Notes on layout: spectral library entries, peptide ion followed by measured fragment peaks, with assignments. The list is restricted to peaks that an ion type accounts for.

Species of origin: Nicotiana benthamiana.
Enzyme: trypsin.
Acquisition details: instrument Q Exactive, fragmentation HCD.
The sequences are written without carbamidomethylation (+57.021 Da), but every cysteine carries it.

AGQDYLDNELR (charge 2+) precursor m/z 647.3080
175.12=253 <y1>|186.09=160 <internal GQ>|244.09=164 <internal QD>|249.16=489 <internal YL-CO>|257.12=165 <b3>
277.15=282 <internal YL>|288.20=265 <y2>|301.11=170 <internal GQD>|354.14=56 <b4-H2O>|355.12=81 <b4-NH3>
372.15=202 <b4>|417.24=65 <y3>|531.29=422 <y4>|574.27=180 <y9-H2O++>|603.27=61 <y10-NH3++>
759.40=958 <y6>|922.46=792 <y7>|1037.49=999 <y8>|1148.51=63 <y9-NH3>
Confidence: secure

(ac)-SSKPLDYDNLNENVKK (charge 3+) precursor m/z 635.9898
216.13=443 <internal SK>|244.09=150 <internal NE>|275.21=272 <y2>|279.10=141 <internal DY>|326.17=200 <internal PLD>
327.17=205 <b3-H2O>|488.32=163 <y4>|555.31=142 <b5>|604.26=247 <internal PLDYD>|617.37=243 <y5>
670.34=679 <b6>|714.38=150 <y6-NH3>|731.40=999 <y6>|772.88=163 <y13-NH3++>|781.40=422 <y13++>
844.49=285 <y7>|941.51=129 <y8-NH3>|948.43=361 <b8>|958.53=279 <y8>|1056.54=140 <y9-NH3>
1062.48=291 <b9>|1073.56=166 <y9>|1351.65=128 <y11>
Confidence: secure

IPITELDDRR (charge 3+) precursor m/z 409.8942
166.11=144 <y2++>|175.12=418 <y1>|183.15=537 <a2>|211.14=153 <b2>|215.14=57 <internal IT>
223.63=440 <y3++>|231.10=76 <internal TE>|331.22=257 <y2>|337.68=107 <y5++>|372.20=413 <y9+++>
441.24=52 <internal PITE>|446.25=57 <y3>|452.73=999 <y7++>|509.27=665 <y8++>|548.79=77 <y9-H2O++>
549.29=119 <y9-NH3++>|557.80=859 <y9++>|669.35=54 <internal PITELD>|887.43=76 <y7-NH3>
Confidence: secure

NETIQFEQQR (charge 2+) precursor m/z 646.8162
175.12=166 <y1>|187.14=138 <internal TI-CO>|215.14=58 <internal TI>|216.10=267 <a2>|226.08=224 <b2-H2O>
227.07=53 <b2-NH3>|244.09=513 <b2>|303.18=85 <y2>|327.13=474 <b3-H2O>|328.12=43 <b3-NH3>
345.14=230 <b3>|409.20=57 <y6-H2O++>|414.21=44 <y3-NH3>|431.24=156 <y3>|440.21=137 <b4-H2O>
560.28=271 <y4>|707.35=719 <y5>|817.39=138 <y6-H2O>|818.38=239 <y6-NH3>|835.40=999 <y6>
948.49=548 <y7>|1032.51=61 <y8-NH3>|1049.54=651 <y8>
Confidence: secure

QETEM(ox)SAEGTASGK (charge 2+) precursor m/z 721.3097
204.13=390 <y2>|213.09=216 <internal ET-H2O>|230.11=394 <a2>|231.10=258 <internal ET>|240.10=231 <b2-H2O>
241.08=191 <b2-NH3>|258.11=304 <b2>|291.17=663 <y3>|342.13=266 <b3-NH3>|359.16=184 <b3>
362.20=313 <y4>|463.25=157 <y5>|470.19=177 <b4-H2O>|471.17=171 <b4-NH3>|477.71=148 <y10++>
649.31=465 <y7>|712.31=985 <precursor-H2O++>|807.39=999 <y9>|890.42=263 <y10-CH4SO>|954.42=466 <y10>
1083.46=210 <y11>|1184.50=335 <y12>|1185.51=386 <y12 isotope>
Confidence: secure

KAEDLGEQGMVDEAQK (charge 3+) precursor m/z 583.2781
258.15=288 <y2-NH3>|316.11=275 <internal AED>|475.25=247 <y4>|557.29=351 <b5>|590.28=977 <y5>
614.31=472 <b6>|689.35=999 <y6>|743.36=571 <b7>|820.39=298 <y7>|877.41=763 <y8>
928.44=497 <b9>
Confidence: secure